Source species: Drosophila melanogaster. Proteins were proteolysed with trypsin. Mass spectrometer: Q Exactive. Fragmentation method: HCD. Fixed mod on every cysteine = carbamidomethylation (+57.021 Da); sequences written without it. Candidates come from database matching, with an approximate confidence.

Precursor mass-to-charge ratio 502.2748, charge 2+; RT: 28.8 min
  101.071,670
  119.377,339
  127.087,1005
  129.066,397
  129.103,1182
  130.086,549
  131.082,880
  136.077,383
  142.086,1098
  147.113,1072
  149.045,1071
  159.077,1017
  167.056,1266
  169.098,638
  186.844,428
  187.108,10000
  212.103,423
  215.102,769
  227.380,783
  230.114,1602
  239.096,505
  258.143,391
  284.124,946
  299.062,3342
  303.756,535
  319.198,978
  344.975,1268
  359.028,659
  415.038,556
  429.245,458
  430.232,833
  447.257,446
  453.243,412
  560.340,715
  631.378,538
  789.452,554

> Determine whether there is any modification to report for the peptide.
No reportable modification.

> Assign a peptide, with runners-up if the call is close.
DVSAALQTAK [high]

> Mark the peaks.
101.07: immonium Q, 129.10: y1-H2O, 130.09: y1-NH3, 131.08: SA-CO internal, 147.11: y1, 159.08: SA internal, 187.11: a2, 212.10: QT-H2O internal, 215.10: b2, 230.11: QT internal, 258.14: VSA internal, 284.12: b3-H2O, 319.20: y3, 429.25: y4-H2O, 430.23: y4-NH3, 447.26: y4, 560.34: y5, 631.38: y6, 789.45: y8

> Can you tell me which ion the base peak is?
Peak m/z 187.108 -> a2: the first 2 residues (DV), charge 1+, minus CO.

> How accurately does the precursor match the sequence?
The theoretical m/z is 502.2746, which gives an error of +0.5 ppm.